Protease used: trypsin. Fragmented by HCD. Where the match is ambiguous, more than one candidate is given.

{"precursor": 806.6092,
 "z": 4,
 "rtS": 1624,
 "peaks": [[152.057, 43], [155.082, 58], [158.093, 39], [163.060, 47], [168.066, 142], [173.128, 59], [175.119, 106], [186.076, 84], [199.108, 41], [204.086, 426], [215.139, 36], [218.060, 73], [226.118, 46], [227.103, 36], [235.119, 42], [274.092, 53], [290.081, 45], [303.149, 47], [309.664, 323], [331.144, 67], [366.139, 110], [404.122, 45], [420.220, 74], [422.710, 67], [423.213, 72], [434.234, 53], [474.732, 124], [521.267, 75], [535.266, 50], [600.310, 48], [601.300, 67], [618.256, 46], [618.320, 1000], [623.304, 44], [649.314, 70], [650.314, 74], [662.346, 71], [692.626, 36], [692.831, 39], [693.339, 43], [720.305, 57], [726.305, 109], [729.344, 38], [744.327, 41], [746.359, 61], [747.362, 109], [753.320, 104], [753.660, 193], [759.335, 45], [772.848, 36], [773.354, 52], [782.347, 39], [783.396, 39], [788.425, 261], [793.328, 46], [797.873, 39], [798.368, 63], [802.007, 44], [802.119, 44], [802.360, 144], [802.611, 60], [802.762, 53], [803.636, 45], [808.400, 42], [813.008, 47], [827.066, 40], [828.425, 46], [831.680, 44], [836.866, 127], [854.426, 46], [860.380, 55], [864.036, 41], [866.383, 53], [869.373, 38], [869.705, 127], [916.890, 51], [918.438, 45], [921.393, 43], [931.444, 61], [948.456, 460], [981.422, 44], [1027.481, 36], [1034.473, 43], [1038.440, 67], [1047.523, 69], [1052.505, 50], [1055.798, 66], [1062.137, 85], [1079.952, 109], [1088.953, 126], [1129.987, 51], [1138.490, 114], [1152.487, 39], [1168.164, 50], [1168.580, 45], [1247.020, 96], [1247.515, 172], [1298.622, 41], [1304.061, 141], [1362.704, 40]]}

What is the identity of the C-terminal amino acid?
Arginine (R).

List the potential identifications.
GGSLTHTYTHIESC[+57.0215]QC[+57.0215]QDTVC[+57.0215]GLPTGTSR
Conf.: secure
Other candidates: none

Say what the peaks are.
618.320	y6
948.456	y9
309.664	y6++
788.425	y8
1247.515	b22++ isotope
802.360	precursor-NH3++++
836.866	b15++
1088.953	b19++
474.732	y9++
1138.490	b20++
726.305	b19+++
1079.952	b19-H2O++
175.119	y1
1247.020	b22++
521.267	y5
420.220	y4
218.060	internal-C[+57.0215]G
649.314	b12++
1047.523	y10
1038.440	b18++
331.144	internal-C[+57.0215]GL
601.300	y6-NH3
802.611	precursor-NH3++++ isotope
773.354	b14++ isotope
916.890	b16++
1129.987	b20-NH3++
535.266	b6-H2O
600.310	y6-H2O
918.438	b9
404.122	internal-C[+57.0215]QD
759.335	b20+++
1168.580	b11
831.680	b22+++
623.304	y12-H2O++
693.339	b13++ isotope
199.108	internal-PT
692.831	b13++
158.093	y1-NH3
869.373	b23+++
215.139	internal-LT
692.626	b18+++
772.848	b14++

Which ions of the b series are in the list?
b9, b11, b12, b13, b14, b15, b16, b18, b19, b20, b22 and b23.

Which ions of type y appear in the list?
y1, y4, y5, y6, y8, y9 and y10.

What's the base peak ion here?
Ion: y6. m/z: 618.320. Corresponds to the last 6 residues (PTGTSR), charge 1+.